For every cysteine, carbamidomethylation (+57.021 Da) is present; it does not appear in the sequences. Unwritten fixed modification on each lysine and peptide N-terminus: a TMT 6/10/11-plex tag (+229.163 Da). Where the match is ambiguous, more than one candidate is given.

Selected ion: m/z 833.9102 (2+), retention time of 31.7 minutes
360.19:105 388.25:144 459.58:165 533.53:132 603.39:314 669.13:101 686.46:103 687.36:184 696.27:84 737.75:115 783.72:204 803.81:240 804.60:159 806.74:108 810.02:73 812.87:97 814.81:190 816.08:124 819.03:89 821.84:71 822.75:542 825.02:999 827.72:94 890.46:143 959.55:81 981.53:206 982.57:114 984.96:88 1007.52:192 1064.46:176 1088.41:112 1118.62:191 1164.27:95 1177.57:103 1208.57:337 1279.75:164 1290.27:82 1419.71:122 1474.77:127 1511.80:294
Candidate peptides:
  SAAGSSSGFHSWTR 0.99
Mods: only the fixed ones
Calculated monoisotopic mass: 1665.8062 Da
Error: -0.2 ppm
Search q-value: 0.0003
Source protein: Neurofilament heavy polypeptide (NEFH, P12036)
Protein positions: 39-52
Organism: Homo sapiens
Order not shown by the fragments: S1-A2, G4-S5, G8-F9, S11-R14
Annotation:
360.19,a2
388.25,b2
603.39,b5
686.46,y5
825.02,precursor-H2O++
890.46,y7
959.55,y8-H2O
981.53,b9
982.57,b9 13C
1064.46,y9
1118.62,b10
1177.57,a11
1208.57,y11
1279.75,y12
1474.77,b13-H2O

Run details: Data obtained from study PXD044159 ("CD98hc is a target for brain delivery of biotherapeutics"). The sample comes from Homo sapiens. Enzymatic digestion was performed using trypsin. The instrument in this experiment was Orbitrap Fusion; ions were fragmented by CID. The fragment scans are low resolution (about ±0.5 m/z).